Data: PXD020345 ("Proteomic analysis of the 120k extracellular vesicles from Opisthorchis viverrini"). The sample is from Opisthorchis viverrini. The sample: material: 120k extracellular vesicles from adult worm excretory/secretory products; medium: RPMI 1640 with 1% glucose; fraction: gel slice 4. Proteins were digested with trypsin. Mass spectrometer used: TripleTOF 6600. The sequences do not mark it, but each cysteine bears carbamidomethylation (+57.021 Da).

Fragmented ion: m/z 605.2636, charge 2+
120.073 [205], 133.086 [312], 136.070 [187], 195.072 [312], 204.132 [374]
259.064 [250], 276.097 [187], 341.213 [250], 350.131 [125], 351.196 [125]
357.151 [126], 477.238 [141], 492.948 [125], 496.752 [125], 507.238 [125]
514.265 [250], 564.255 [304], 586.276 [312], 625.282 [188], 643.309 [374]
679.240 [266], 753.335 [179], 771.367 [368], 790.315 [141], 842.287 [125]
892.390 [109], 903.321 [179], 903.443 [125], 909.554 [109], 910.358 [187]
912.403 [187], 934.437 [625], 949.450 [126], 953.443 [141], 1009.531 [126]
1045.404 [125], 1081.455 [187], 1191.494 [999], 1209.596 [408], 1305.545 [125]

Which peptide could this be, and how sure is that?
{"QM(ox)YQEYFGK": 0.99}

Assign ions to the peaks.
y2: 204.132
b2: 276.097
y4: 514.265
y5: 643.309
b5-NH3: 679.240
y6: 771.367
b6-NH3: 842.287
y7: 934.437
b8-H2O: 1045.404
y8: 1081.455

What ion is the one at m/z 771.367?
The peak at m/z 771.367 belongs to y6, i.e. the last 6 residues (QEYFGK), charge 1+.

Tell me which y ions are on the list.
y2, y4, y5, y6, y7 and y8.

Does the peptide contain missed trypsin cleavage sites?
No.

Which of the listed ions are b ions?
b2.